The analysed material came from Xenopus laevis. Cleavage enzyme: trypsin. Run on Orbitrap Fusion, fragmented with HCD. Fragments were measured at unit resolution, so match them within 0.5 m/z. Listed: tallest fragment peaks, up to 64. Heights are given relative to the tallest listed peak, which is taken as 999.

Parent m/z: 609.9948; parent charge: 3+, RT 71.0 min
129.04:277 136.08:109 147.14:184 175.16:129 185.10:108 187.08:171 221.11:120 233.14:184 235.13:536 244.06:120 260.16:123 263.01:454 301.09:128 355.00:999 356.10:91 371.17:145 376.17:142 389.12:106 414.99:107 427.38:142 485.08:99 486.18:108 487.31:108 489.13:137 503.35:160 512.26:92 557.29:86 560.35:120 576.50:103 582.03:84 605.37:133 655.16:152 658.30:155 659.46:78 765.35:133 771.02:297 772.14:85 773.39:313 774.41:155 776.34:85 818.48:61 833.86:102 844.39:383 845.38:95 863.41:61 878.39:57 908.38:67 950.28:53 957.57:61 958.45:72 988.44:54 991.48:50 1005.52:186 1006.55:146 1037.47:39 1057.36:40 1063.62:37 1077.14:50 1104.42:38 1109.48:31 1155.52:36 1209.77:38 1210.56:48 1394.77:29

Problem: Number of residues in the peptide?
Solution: 17 residues.

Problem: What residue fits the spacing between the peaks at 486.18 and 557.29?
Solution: The match is alanine (A): gap 71.11, residue mass 71.04.

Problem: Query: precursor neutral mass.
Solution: It comes to 1826.963 Da, via (m/z − 1.00728) × 3.

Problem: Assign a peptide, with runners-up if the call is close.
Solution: SSITMVGFPHITAPELK
Match probability: 0.99

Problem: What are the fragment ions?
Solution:
147.14,y1
260.16,y2
486.18,y4
557.29,y5
658.30,y6
908.38,y8
1005.52,y9
503.35,y9++
1209.77,y11
605.37,y11++
655.16,y12++
771.02,y14++
175.16,b2
1057.36,b10
129.04,y1-H2O
988.44,y9-NH3
818.48,y15-H2O++
371.17,b4-H2O or y3-H2O
389.12,y3 or b4
659.46,y6 13C
1006.55,y9 13C

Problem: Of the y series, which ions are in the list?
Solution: y1, y2, y4, y5, y6, y8, y9, y11, y12 and y14.